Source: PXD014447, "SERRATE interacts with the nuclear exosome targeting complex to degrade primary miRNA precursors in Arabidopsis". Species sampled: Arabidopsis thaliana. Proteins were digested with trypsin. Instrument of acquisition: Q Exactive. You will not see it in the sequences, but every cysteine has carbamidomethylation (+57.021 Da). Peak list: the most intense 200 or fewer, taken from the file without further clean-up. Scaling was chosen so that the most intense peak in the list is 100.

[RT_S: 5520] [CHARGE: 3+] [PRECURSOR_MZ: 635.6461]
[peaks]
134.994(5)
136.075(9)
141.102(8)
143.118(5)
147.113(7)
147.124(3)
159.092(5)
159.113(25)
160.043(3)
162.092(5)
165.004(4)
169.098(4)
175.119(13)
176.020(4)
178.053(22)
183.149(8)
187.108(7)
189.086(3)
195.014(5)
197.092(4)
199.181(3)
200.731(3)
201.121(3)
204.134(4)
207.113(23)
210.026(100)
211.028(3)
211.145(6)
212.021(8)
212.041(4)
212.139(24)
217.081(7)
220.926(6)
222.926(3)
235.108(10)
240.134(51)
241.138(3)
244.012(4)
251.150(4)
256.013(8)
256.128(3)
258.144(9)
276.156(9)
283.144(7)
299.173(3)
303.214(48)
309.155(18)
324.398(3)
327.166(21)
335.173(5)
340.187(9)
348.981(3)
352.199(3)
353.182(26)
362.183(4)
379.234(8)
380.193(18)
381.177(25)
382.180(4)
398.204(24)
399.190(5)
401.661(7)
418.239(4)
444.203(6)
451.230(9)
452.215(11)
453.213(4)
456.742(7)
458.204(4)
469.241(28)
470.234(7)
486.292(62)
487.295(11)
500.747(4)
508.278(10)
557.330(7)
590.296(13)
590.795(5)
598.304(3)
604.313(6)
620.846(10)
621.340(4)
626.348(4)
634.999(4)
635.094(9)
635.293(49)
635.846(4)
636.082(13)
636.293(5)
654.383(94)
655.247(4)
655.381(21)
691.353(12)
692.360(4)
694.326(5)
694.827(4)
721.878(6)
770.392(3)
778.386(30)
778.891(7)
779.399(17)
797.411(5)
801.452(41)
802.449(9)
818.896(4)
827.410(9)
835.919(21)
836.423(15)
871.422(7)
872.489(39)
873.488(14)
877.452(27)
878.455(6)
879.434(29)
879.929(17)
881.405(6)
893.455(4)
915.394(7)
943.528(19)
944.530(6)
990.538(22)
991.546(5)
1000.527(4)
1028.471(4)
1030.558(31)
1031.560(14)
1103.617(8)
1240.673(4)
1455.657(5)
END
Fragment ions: 175.119: y1; 303.214: y2; 418.239: y3; 604.313: y4; 691.353: y5; 778.386: y6; 877.452: y7; 990.538: y8; 1103.617: y9; 1240.673: y10; 620.846: y10²⁺; 721.878: y12²⁺; 835.919: y14²⁺; 879.434: y15²⁺; 235.108: b2; 401.661: b7²⁺; 915.394: b8; 458.204: b8²⁺; 1028.471: b9; 381.177: y6-NH3²⁺; 770.392: y13-NH3²⁺; 827.410: y14-NH3²⁺; 207.113: a2; 453.213: internal SDHL; 159.092: imm W; 692.360: y5 13C; 836.423: y14²⁺ 13C; 878.455: y7 13C; 879.929: y15²⁺ 13C; 991.546: y8 13C
Sequences that fit: {"FSNNSDHLLVSSWDKR": "99%"}
Mods: none | Chemical formula: C83H125N25O27 | Calculated mass: 1903.9177 Da | Precursor error: -0.6 ppm | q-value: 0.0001 | Organism: Arabidopsis thaliana | Precursor neutral mass: 1903.916 Da | Residues whose order the peaks leave open: S5-D6